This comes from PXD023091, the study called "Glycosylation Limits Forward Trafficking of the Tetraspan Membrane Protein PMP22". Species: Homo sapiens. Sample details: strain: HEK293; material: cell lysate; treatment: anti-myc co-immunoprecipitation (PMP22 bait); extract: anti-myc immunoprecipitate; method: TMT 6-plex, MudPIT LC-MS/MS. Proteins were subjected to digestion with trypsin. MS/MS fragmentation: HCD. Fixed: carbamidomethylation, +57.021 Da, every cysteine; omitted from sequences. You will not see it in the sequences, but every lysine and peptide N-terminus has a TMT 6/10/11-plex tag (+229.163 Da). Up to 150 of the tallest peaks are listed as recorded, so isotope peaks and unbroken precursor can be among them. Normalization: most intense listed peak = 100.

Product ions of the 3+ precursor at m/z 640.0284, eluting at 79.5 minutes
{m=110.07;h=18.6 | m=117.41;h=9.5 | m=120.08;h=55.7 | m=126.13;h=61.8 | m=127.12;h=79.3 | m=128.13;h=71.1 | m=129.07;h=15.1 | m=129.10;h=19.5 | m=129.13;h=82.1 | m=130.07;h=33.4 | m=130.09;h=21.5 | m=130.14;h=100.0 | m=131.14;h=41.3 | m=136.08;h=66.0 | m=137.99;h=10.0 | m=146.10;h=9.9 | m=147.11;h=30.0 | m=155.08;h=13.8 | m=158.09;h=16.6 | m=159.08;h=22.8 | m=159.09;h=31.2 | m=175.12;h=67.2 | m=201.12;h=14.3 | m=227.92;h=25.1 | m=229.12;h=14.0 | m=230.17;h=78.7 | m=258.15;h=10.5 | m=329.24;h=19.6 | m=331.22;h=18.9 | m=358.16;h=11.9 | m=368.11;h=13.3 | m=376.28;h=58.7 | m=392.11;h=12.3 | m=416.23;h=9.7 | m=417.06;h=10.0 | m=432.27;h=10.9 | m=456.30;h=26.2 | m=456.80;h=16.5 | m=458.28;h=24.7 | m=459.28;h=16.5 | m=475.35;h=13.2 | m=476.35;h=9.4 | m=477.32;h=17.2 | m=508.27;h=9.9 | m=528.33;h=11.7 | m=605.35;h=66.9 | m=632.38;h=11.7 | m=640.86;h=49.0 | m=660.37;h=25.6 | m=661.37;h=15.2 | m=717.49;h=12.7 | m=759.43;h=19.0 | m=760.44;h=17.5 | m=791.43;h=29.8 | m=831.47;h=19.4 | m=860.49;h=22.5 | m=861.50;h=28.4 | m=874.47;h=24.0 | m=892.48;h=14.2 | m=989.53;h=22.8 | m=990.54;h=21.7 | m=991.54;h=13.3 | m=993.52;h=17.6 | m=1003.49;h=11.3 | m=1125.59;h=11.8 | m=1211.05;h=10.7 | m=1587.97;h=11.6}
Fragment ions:
mz,ion
130.14,reporter
129.13,reporter
127.12,reporter
230.17,cleaved tag
128.13,reporter
175.12,y1
126.13,reporter
131.14,reporter
660.37,y6
989.53,b7
860.49,b6
990.54,b7 isotope
759.43,y7
331.22,b1
760.44,y7 isotope
158.09,y1-NH3
661.37,y6 isotope
991.54,b7 2nd isotope
632.38,b4
432.27,b2
Proposed sequence: TTISLDEVAVSLGVER
Match confidence: 0.99
Calculated mass: 1917.0622 Da | Share of listed intensity explained: 44% | Bonds covered: 8 of 15 | Protein match: Transcription factor E2F7 (E2F7, Q96AV8) | Species: Homo sapiens